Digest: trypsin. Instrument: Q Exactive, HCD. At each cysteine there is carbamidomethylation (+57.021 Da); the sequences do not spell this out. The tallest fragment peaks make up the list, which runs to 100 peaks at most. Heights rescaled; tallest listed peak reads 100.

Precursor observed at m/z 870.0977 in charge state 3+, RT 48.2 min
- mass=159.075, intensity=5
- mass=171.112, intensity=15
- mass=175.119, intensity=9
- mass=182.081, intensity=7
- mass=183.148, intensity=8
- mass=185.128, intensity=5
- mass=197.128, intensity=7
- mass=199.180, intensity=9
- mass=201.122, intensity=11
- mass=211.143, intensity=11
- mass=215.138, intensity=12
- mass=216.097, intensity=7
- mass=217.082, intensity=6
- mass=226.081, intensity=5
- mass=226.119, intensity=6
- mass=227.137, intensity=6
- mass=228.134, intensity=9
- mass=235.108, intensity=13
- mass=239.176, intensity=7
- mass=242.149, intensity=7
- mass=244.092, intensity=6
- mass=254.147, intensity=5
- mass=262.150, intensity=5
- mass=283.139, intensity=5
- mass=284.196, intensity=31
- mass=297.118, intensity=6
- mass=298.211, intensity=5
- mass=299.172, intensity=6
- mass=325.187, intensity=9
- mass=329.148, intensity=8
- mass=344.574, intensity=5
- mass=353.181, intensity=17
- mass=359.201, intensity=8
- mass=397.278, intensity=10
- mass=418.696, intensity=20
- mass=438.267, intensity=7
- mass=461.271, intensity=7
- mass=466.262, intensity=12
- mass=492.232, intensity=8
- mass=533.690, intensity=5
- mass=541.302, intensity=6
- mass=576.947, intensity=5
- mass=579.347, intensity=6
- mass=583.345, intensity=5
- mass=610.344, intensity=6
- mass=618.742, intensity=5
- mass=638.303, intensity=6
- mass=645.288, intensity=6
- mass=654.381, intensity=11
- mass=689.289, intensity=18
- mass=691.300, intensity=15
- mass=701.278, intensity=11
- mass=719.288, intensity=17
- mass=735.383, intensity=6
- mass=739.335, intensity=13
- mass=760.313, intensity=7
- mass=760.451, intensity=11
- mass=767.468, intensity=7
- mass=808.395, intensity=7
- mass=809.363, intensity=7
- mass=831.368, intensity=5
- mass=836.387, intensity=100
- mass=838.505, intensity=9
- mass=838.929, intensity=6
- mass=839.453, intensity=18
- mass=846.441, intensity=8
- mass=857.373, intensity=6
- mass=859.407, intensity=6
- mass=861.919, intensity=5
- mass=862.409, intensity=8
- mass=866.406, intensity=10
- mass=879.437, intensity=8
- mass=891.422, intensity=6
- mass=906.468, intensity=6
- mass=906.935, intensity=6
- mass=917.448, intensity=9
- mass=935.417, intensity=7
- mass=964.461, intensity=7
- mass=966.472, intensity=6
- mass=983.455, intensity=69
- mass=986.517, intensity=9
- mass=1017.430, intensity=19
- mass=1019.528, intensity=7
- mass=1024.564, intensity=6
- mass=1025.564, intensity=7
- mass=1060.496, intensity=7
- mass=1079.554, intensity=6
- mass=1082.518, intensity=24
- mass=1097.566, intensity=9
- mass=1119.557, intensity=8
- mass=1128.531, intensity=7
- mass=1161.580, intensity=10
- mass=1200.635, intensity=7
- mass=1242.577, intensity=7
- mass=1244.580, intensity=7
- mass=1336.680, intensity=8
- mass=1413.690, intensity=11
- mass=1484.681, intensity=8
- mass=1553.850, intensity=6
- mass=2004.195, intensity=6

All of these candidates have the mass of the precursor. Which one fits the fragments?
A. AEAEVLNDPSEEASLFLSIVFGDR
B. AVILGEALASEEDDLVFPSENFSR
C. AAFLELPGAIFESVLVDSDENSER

Select B (AVILGEALASEEDDLVFPSENFSR). Per candidate, the matched b and y ions number 1 for A, 16 for B and 1 for C.

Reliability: 99%
Ions assigned: 175.119 is y1 | 262.150 is y2 | 739.335 is y6 | 836.387 is y7 | 418.696 is y7 2+ | 983.455 is y8 | 492.232 is y8 2+ | 1082.518 is y9 | 171.112 is b2 | 284.196 is b3 | 397.278 is b4 | 583.345 is b6 | 654.381 is b7 | 767.468 is b8 | 838.505 is b9 | 1413.690 is b14